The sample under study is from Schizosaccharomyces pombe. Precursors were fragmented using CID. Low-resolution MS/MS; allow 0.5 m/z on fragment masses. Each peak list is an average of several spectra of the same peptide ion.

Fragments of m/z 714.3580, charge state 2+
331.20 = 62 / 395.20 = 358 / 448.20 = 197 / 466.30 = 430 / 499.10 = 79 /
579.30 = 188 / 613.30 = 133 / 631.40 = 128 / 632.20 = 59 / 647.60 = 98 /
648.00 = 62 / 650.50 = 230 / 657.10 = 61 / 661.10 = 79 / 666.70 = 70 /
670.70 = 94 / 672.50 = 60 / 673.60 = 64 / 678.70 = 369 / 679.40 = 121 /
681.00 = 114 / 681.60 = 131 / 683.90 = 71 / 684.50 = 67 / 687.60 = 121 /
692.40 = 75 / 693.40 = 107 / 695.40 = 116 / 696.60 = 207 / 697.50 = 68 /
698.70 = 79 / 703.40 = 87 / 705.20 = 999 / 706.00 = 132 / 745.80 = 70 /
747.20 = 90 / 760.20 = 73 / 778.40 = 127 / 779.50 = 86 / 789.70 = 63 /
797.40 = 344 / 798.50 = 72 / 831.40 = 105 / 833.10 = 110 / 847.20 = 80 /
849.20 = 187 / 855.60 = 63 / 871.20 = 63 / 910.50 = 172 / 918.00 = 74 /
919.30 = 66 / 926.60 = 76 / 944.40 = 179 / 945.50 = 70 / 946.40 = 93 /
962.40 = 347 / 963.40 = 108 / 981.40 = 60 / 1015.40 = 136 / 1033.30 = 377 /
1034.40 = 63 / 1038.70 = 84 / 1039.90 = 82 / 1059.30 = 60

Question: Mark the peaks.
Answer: y3+ 395.20, y4+ 466.30, y5+ 579.30, y6+ 650.50, y7+ 797.40, y8+ 910.50, b6+ 631.40, b7+ 778.40, b8+ 849.20, b9+ 962.40, b10+ 1033.30, y4-H2O+ 448.20, b6-H2O+ 613.30, b7-H2O+ 760.20, b8-H2O+ 831.40, b9-H2O+ 944.40, b10-H2O+ 1015.40, precursor-H2O++ 705.20, y7+ isotope 798.50, b9-H2O+ isotope 945.50, b9+ isotope 963.40, b10+ isotope 1034.40

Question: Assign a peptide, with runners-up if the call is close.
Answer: TDATEIFAIATM[Oxidation]K
Assignment confidence: near certain, 99%

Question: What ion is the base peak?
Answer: At m/z 705.20 the ion is precursor-H2O++, which denotes the whole peptide after loss of water.

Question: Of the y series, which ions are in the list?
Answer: y3, y4, y5, y6, y7 and y8.

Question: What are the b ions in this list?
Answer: b6, b7, b8, b9 and b10.

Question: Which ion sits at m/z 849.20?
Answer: What appears at m/z 849.20 is b8+, namely the first 8 residues (TDATEIFA), charge 1+.